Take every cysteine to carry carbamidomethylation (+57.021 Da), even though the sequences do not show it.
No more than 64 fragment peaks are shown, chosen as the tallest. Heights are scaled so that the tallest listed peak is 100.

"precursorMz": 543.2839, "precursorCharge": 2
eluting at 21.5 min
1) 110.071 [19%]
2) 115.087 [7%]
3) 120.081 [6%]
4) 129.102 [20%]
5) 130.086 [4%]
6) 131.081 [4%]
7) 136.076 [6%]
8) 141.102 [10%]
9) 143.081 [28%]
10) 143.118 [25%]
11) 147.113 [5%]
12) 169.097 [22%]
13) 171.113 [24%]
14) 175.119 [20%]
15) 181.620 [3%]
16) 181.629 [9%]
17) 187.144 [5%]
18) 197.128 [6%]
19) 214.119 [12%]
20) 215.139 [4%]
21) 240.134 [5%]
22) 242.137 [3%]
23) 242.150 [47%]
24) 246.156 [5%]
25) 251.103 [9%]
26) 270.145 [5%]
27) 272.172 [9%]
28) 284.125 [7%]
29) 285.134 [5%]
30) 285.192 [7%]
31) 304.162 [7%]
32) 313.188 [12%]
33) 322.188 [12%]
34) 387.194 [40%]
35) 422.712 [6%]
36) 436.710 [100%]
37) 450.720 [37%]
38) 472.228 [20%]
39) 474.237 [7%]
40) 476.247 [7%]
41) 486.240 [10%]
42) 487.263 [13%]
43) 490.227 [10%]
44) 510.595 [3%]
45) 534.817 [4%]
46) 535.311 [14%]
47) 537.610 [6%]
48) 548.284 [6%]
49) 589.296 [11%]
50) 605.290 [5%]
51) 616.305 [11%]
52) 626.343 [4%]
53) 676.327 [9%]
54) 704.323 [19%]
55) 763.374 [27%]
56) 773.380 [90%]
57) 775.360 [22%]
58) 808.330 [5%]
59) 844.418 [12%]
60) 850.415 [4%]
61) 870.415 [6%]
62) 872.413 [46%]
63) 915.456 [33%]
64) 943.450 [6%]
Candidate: AVAAPAETEAR, probability 0.99
Modified residues: none
Chemical formula: C45H76N14O17
Precursor error: +1.8 ppm
Matched intensity: 36%
Cleavages seen: 8 of 10
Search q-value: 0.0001
Protein match: Lysine-specific demethylase RSBN1L isoform X2 (Rsbn1l, A0A8C2LG69)
Protein's organism: Cricetulus griseus
Neutral mass: 1084.553 Da
Identified fragments: 143.118 a2 | 171.113 b2 | 175.119 y1 | 240.134 AAP internal | 242.150 b3 | 246.156 y2 | 285.192 a4 | 313.188 b4 | 387.194 y7^2 | 422.712 y8^2 | 476.247 y4 | 605.290 y5 | 676.327 y6 | 773.380 y7 | 844.418 y8 | 915.456 y9
Likely interfering peptide: LAHFEPSQR, 2+, precursor 542.78. Ions: 322.188 b3 | 487.263 y4 | 616.305 y5 | 763.374 y6

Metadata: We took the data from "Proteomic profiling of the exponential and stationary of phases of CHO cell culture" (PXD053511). The sample was obtained from Cricetulus griseus. Digest: trypsin. The mass spectrometer used was Orbitrap Eclipse, with HCD as the fragmentation method.